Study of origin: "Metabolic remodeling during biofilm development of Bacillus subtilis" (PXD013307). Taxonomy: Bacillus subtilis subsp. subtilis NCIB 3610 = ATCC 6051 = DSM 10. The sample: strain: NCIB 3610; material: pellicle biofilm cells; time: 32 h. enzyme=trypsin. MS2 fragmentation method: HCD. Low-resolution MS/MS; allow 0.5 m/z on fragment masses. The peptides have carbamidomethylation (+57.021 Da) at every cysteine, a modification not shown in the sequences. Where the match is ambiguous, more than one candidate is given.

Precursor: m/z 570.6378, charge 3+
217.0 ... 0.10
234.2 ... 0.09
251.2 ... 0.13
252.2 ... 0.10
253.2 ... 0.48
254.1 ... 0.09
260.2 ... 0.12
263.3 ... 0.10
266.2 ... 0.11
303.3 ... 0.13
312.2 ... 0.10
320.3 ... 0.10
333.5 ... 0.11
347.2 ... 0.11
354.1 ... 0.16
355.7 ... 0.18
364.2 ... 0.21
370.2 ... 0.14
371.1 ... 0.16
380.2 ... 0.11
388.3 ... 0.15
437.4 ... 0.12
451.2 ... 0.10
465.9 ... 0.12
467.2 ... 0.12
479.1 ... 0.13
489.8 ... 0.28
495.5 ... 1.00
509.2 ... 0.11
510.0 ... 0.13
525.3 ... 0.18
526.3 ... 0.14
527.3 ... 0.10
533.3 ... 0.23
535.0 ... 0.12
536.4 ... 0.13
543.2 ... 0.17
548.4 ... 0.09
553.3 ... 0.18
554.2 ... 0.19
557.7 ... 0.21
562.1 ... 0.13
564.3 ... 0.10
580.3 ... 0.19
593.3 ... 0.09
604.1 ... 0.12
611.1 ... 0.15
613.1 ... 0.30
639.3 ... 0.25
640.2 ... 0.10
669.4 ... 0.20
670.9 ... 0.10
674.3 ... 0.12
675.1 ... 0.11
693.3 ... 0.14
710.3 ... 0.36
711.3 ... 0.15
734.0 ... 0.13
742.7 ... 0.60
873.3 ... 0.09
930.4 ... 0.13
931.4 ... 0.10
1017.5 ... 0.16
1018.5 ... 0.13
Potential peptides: {"IIHDTLSGYANHQIK": "very strong, 99%"}
Modifications: none | Molecular formula: C76H120N22O23 | Calculated monoisotopic mass: 1708.8897 Da | Error: +1.1 ppm | Backbone bonds with an ion: 11 of 14 | Source protein: RNA-binding protein KhpB (khpB, Q01620) | Position in protein: 176-190 | Observed mass: 1708.892 Da | Order taken from the database: D4-T5, I14-K15
Fragment annotation:
260.2,y2
263.3,y4(2+)
320.3,y5(2+)
347.2,b6(2+) or b3-NH3
355.7,y6(2+)
364.2,b3
388.3,y3
437.4,y7(2+)
465.9,y8(2+)
495.5,y13(3+)
509.2,y9(2+)
525.3,y4
536.4,b10(2+)
580.3,b5
593.3,b11(2+)
639.3,y5
640.2,y5 M+1
710.3,y6
711.3,y6 M+1
742.7,y13(2+)
930.4,y8
931.4,y8 M+1
1017.5,y9